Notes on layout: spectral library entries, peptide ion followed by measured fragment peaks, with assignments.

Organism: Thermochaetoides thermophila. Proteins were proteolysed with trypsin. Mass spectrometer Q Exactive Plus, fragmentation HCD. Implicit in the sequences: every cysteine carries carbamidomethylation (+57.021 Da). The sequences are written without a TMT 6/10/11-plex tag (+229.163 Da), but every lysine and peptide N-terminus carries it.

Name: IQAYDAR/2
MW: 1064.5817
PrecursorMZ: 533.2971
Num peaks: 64
110.07 8
112.09 2 imm. R-NH3
114.07 2
136.08 5 imm. Y
158.09 5 y1-NH3
167.09 1
173.47 6
175.12 13 y1
199.18 2
221.09 3
229.13 6 y2-NH3
230.17 21 intact tag
246.16 100 y2
248.18 12
315.26 7 a1
339.12 4
343.25 12 b1
344.15 2 y3-NH3
376.27 12
445.57 2
445.90 36
446.24 26
446.57 10
455.23 6
455.57 5
455.90 2
471.31 12 b2
483.60 4
483.93 2
499.29 2
508.30 1
514.35 2 a3
538.33 1
539.34 31
542.35 12 b3
544.76 2
585.31 2
585.81 2
595.28 2 y5
613.82 6
652.42 13
660.35 2
667.85 2
668.35 25
677.42 2 a4
682.35 15
705.41 8 b4
706.32 1 y6-NH3
722.44 1
723.34 7 y6
724.89 3
738.89 2
748.46 5
765.51 2
819.44 4
820.44 85 b5
836.42 4
891.48 4 b6
907.46 9
908.46 19
911.47 13
912.45 3
912.54 1
913.53 2
Confidence in the match: 99%

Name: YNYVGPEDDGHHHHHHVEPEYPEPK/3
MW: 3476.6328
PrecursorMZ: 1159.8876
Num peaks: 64
110.07 10 imm. H
173.47 94
230.17 39 intact tag
275.12 13 internal HH
365.24 8 a1
393.23 12 b1
394.17 12
397.11 10
473.33 100 y2
507.28 21 b2
642.34 17 a3
670.34 27 b3
699.42 60 y4
724.83 9
741.41 9 a4
744.49 57
766.47 9
769.41 38 b4
795.91 11 y11++
807.36 10 b12++
826.43 15 b5
861.89 13
862.49 13 y5
864.94 11
875.89 12 b13++
930.43 10
930.93 16
932.97 14 y13++
944.42 9 b14++
944.92 14 b14++ iso1
999.45 13
1002.00 9
1012.95 12 b15++
1013.45 19 b15++ iso1
1059.98 9
1067.98 7
1081.49 19 b16++
1081.97 26
1088.58 39 y7
1098.53 18 y16++
1099.04 28 y16++ iso1
1117.52 8
1131.01 9 b17++
1148.55 12
1154.21 34 precursor-NH3+++
1156.56 9
1167.55 17 b8
1169.57 8
1195.53 10 b18++
1196.04 29
1217.62 11 y8
1282.58 21 b9
1316.69 13 y9
1355.62 15
1376.61 8
1390.61 10
1453.77 8 y10
1503.66 20
1559.90 9
1613.69 8
1652.25 8
1661.25 10
1900.43 8
1931.82 13
Confidence in the match: 99%

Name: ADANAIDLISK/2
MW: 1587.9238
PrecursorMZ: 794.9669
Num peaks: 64
110.07 9
120.08 7
136.08 6
173.15 4
173.47 14
175.12 4
186.15 3
229.17 3
230.17 72 intact tag
248.18 24
273.21 11 a1
301.21 16 b1
330.27 4
376.27 35 y1
415.23 3
416.23 59 b2
447.31 6
459.28 5 a3
462.30 3
463.31 54 y2
473.33 3
487.27 13 b3
539.83 3
573.32 3 a4
576.39 27 y3
601.31 32 b4
644.36 11 a5
672.35 43 b5
689.47 63 y4
716.41 3
726.87 3
757.44 7
772.97 3
779.96 3
785.44 35 b6
785.96 25 precursor-H2O++
786.46 56 precursor-NH3++
802.46 3
804.50 42 y5
883.44 4 b7-NH3
899.46 4
900.46 100 b7
917.59 24 y6
930.47 3
988.62 19 y7
1013.54 47 b8
1031.54 3
1098.63 4 a9
1102.67 15 y8
1126.63 35 b9
1173.70 32 y9
1195.65 4 b10-H2O
1213.66 10 b10
1231.67 7
1288.73 16 y10
1359.76 11
1413.79 4
1414.79 6
1416.79 9
1430.81 11
1431.80 36
1432.80 37
1433.81 42
1434.81 61
Confidence in the match: 99%

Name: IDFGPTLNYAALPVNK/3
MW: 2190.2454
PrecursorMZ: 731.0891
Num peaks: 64
110.07 3
120.08 8 imm. F
136.08 24 imm. Y
169.13 7 internal PV-CO
173.46 8
173.47 5
197.13 4 internal PV
228.13 4 internal LN
230.17 22 intact tag
233.16 4
248.18 10
278.11 3 internal NY
343.72 10 y4++
349.15 4 internal NYA
376.27 18 y1
421.73 8
430.74 4
433.30 5
458.28 6 b2
473.33 17
478.27 18
487.28 4
490.32 24 y2
526.32 3
535.30 3
544.30 6
586.42 3
589.39 10 y3
605.35 5 b3
625.83 32
635.35 3
644.82 15
662.37 15 b4
685.43 6
686.44 100 y4
708.39 6
752.86 5
753.36 6
755.48 3
799.53 8 y5
802.38 3
802.90 5
822.47 3
839.39 4
842.46 15 b6-H2O
859.44 3
859.94 4
860.47 24 b6
870.56 8 y6
887.47 3
901.55 6
941.60 4 y7
955.54 3 b7-H2O
973.55 14 b7
986.55 3
1017.05 5
1018.54 4
1073.52 4
1076.58 3
1087.60 34 b8
1200.59 4
1250.66 3 b9
1321.70 3 b10
1392.73 6 b11
Confidence in the match: 99%

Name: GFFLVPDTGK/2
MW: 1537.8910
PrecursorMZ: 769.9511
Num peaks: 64
110.07 11
120.08 6 imm. F
136.08 10
173.15 4
173.47 27
175.12 4
183.15 10
211.14 8
230.17 61 intact tag
248.18 13
287.19 7 b1
326.68 11
349.24 5
376.27 55 y1
377.24 16
390.71 11
400.27 4
406.26 6 a2
411.20 6
426.26 5
433.30 6 y2
434.26 21 b2
478.28 37
491.30 16
533.33 6
534.34 31 y3
548.36 5
549.36 13
553.33 6
559.34 7
577.35 45
581.33 31 b3
600.35 4
635.39 11
654.36 15
666.42 9 a4
694.41 55 b4
701.44 6
746.42 100 y5
765.48 9 a5
767.45 13
772.45 5
773.47 12
780.42 8
793.48 55 b5
809.45 4
845.49 17 y6
866.52 5
886.56 7
958.58 8 y7
962.56 5
963.57 84
1005.56 11 b7
1062.64 8
1105.65 6 y8
1106.63 5
1163.69 11
1164.66 14
1310.75 8
1381.77 9
1382.78 15
1383.78 22
1384.79 25
1385.80 35
Confidence in the match: 99%